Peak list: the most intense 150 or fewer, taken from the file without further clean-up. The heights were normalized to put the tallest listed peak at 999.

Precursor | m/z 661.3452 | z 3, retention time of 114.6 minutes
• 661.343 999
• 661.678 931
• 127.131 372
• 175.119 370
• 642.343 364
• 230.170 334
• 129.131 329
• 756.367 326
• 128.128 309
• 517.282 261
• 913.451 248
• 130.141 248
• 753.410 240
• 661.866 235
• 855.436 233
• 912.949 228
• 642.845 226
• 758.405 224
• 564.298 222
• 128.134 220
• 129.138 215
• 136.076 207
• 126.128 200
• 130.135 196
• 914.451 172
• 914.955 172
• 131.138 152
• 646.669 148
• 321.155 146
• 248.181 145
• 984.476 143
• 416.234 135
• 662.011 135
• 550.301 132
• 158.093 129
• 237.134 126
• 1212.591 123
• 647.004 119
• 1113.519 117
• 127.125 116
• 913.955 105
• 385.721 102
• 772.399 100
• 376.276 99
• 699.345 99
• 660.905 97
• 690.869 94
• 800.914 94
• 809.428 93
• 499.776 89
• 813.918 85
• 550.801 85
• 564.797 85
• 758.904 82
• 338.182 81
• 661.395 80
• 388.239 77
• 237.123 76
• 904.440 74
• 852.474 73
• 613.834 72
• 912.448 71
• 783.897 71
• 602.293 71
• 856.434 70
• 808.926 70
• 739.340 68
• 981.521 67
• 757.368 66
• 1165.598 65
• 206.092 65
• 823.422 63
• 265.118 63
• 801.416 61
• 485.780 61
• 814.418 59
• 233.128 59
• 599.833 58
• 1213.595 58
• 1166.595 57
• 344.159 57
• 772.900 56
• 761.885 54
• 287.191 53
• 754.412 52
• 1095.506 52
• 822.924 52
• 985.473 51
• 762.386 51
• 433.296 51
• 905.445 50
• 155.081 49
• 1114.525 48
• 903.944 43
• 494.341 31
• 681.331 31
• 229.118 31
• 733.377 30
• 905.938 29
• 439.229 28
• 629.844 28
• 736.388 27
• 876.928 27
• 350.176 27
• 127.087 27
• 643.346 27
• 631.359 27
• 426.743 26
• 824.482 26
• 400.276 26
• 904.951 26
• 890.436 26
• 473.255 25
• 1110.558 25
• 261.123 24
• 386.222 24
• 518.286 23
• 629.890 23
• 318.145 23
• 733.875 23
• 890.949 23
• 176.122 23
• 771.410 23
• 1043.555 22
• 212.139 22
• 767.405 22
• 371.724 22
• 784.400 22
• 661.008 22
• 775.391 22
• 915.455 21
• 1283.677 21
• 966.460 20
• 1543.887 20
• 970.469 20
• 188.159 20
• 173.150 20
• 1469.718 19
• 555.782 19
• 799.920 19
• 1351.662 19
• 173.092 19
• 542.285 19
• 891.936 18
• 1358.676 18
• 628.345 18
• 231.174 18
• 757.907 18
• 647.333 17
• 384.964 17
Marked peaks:
126.128	reporter
127.087	internal GP-CO
127.125	reporter
127.131	reporter
128.128	reporter
128.134	reporter
129.131	reporter
129.138	reporter
130.135	reporter
130.141	reporter
131.138	reporter
136.076	immonium Y
155.081	internal GP
158.093	y1-NH3
175.119	y1
176.122	y1 M+1
229.118	internal VE
230.170	whole tag
231.174	whole tag M+1
233.128	internal PY-CO
237.123	internal YT-CO
261.123	internal PY
265.118	internal YT
287.191	b1
318.145	internal GPY
321.155	y2-NH3
338.182	y2
350.176	y5++
385.721	b5++
386.222	b5++ M+1
388.239	a2
416.234	b2
426.743	b6-NH3++
439.229	y3
499.776	b7++
517.282	b3
518.286	b3 M+1
555.782	b8-NH3++
564.298	b8++
564.797	b8++ M+1
602.293	y4
613.834	b9++
642.343	b10++
642.845	b10++ M+1
643.346	b10++ M+2
661.343	precursor+++
661.678	precursor+++ M+1
662.011	precursor+++ M+2
681.331	y5-H2O
690.869	b11++
699.345	y5
733.377	y12++
733.875	y12++ M+1
739.340	y6-NH3
753.410	b5-NH3
754.412	b5-NH3 M+1
756.367	y6
757.368	y6 M+1
772.399	b12++
772.900	b12++ M+1
775.391	y13-NH3++
783.897	y13++
784.400	y13++ M+1
813.918	b13-H2O++
814.418	b13-H2O++ M+1
822.924	b13++
823.422	b13++ M+1
852.474	b6-NH3
855.436	y7
856.434	y7 M+1
966.460	y8-H2O
981.521	b7-NH3
984.476	y8
985.473	y8 M+1
1095.506	y9-H2O
1110.558	b8-NH3
1113.519	y9
1114.525	y9 M+1
1212.591	y10
1213.595	y10 M+1
1283.677	b10
1351.662	y11-NH3
Interpretation: (tmt)-GETPRVEEVGPYTYR - confident
Mods: a TMT 6/10/11-plex tag on the N-terminus
Molecular formula: C85[13C]4H137N22[15N]O28
Calculated monoisotopic mass: 1981.0108 Da
Intensity explained: 71%
From protein: Lysosome membrane protein 2 (SCARB2, Q14108)
Location: 78-92

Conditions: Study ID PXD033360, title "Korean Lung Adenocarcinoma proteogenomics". The biological source of the sample is Homo sapiens. Sample details: material: lung tissue; clinical group: never-smoker lung adenocarcinoma without EGFR or ALK alteration; extract: tryptic peptides, high-pH reversed-phase fraction, global proteome; fraction: 19. Proteins were proteolysed with trypsin. Mass spectrometer: Q Exactive. Fragmentation method: HCD.